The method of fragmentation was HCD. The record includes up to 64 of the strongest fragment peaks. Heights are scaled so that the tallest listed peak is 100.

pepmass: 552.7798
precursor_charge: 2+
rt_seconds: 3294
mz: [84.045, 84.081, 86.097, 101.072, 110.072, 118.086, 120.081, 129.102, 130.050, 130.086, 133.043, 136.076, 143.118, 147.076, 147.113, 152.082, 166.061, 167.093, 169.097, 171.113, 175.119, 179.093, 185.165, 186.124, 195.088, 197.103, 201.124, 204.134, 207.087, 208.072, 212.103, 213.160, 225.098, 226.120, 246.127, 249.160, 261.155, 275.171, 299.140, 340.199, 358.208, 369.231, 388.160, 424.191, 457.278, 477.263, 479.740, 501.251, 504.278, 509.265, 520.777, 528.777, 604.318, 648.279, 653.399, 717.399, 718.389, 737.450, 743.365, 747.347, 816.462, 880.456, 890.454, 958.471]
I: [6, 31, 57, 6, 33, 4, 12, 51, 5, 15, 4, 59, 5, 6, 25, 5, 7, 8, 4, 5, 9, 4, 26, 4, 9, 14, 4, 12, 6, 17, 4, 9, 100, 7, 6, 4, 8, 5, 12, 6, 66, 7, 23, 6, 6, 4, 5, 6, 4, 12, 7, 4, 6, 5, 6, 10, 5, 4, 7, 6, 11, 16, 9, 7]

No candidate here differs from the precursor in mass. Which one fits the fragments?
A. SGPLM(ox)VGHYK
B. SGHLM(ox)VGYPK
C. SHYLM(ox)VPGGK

C, SHYLM(ox)VPGGK. Matched b and y ions stand at 2 for A, 2 for B and 14 for C.

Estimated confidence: firm, 99%
Identified fragments: 147.113 y1 +K, 204.134 y2 +G, 261.155 y3 +G, 358.208 y4 +P, 457.278 y5 +V, 604.318 y6 +M(ox), 717.399 y7 +L, 880.456 y8 +Y, 509.265 y9 2+ +H, 225.098 b2 +SH, 388.160 b3 +Y, 501.251 b4 +L, 648.279 b5 +M(ox), 747.347 b6 +V, 129.102 y1-H2O, 130.086 y1-NH3, 186.124 y2-H2O, 340.199 y4-H2O, 653.399 y7-CH4SO, 816.462 y8-CH4SO, 477.263 y9-CH4SO 2+, 207.087 b2-H2O, 197.103 a2, 520.777 prec-CH4SO 2+, 212.103 internal PGG, 424.191 internal YLM(ox), 84.081 immonium K-NH3, 86.097 immonium L/I, 110.072 immonium H, 136.076 immonium Y